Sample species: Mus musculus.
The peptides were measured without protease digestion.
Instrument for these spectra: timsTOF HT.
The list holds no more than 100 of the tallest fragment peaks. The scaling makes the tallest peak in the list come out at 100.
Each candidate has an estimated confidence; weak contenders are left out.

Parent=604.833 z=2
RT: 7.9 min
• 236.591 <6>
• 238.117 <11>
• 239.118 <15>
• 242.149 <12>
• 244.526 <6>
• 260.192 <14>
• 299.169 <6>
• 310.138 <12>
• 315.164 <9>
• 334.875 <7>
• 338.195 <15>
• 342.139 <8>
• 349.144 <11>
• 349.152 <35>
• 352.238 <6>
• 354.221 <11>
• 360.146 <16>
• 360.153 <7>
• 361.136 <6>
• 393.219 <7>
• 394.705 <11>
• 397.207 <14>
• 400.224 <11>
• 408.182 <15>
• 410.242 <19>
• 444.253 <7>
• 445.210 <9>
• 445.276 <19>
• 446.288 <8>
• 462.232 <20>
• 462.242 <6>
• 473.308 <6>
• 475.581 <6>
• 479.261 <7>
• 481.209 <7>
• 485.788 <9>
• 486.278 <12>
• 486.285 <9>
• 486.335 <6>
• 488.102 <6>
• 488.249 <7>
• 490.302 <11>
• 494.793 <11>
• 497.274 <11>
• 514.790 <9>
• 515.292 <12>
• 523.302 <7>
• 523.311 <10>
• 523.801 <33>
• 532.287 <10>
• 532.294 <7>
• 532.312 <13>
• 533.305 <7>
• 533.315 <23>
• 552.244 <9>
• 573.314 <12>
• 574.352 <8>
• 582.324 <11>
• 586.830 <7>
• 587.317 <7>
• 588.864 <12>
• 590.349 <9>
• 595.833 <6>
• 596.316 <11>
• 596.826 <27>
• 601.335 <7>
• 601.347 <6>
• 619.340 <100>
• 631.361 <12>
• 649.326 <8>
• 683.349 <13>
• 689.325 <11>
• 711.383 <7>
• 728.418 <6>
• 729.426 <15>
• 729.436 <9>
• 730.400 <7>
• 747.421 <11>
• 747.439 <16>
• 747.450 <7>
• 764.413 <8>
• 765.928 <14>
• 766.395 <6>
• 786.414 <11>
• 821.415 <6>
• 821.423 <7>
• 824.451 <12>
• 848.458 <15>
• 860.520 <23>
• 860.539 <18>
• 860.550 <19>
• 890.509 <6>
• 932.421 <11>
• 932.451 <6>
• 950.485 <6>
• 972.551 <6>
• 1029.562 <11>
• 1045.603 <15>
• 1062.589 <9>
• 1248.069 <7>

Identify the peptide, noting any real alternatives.
1) YGQLKSSGQLK, almost certain

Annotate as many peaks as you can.
y2 260.192, y4 445.276, y5 532.312, y6 619.340, y7 747.439, y8 860.520, y9^2+ 494.793, y10 1045.603, y10^2+ 523.302, b3 349.152, b4 462.232, b8 821.415, y5-NH3 515.292, y6-H2O 601.335, y7-H2O 729.426, y7-NH3 730.400, y9-H2O^2+ 485.788, y9-NH3^2+ 486.278, y10-NH3^2+ 514.790, b4-NH3 445.210, b5-NH3 573.314, b9-NH3 932.451, precursor-H2O^2+ 595.833, precursor-NH3^2+ 596.316, int GQL 299.169, int SSGQ 360.153, y9-H2O^2+ iso1 486.285

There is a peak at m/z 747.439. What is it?
The annotation at m/z 747.439 is y7, which stands for the last 7 residues (KSSGQLK), charge 1+.

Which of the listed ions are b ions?
b3, b4 and b8.